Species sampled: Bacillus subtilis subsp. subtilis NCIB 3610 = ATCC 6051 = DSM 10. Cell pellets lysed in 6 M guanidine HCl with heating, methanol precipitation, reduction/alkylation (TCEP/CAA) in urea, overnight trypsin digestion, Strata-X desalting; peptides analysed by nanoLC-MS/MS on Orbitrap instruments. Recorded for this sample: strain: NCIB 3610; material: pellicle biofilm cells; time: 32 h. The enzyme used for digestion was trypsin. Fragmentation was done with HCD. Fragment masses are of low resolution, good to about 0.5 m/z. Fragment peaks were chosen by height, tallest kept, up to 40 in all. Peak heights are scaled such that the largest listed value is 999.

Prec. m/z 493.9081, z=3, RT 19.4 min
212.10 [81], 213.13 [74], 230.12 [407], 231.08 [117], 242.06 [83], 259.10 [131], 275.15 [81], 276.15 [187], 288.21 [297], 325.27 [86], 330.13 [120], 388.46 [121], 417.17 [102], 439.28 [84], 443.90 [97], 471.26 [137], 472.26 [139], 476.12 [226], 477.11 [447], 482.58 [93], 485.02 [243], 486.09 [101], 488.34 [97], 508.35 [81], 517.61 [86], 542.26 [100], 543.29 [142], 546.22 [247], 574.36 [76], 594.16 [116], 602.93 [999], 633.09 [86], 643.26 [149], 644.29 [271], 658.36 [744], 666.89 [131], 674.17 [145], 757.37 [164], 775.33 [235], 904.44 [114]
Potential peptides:
1. FQGNEETKEEIR (confidence 99%)
PTMs: none
Formula: C62H98N18O24
Theoretical neutral mass: 1478.7001 Da
Error: +1.6 ppm
Bonds covered: 8 of 11
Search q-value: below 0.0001
Taxon: Bacillus subtilis
Assigned peaks:
212.10 [81] unknown, 213.13 [74] unknown, 230.12 [407] unknown, 231.08 [117] unknown, 242.06 [83] unknown, 259.10 [131] y6 3+ or b2-NH3, 275.15 [81] unknown, 276.15 [187] b2, 288.21 [297] y2, 325.27 [86] unknown, 330.13 [120] unknown, 388.46 [121] y6 2+, 417.17 [102] y3, 439.28 [84] unknown, 443.90 [97] unknown, 471.26 [137] unknown, 472.26 [139] unknown, 476.12 [226] unknown, 477.11 [447] unknown, 482.58 [93] unknown, 485.02 [243] unknown, 486.09 [101] unknown, 488.34 [97] unknown, 508.35 [81] y8-H2O 2+, 517.61 [86] unknown, 542.26 [100] unknown, 543.29 [142] unknown, 546.22 [247] y4, 574.36 [76] y9 2+, 594.16 [116] unknown, 602.93 [999] y10 2+, 633.09 [86] unknown, 643.26 [149] unknown, 644.29 [271] b11-H2O 2+, 658.36 [744] unknown, 666.89 [131] y11 2+, 674.17 [145] unknown, 757.37 [164] y6-H2O, 775.33 [235] y6, 904.44 [114] y7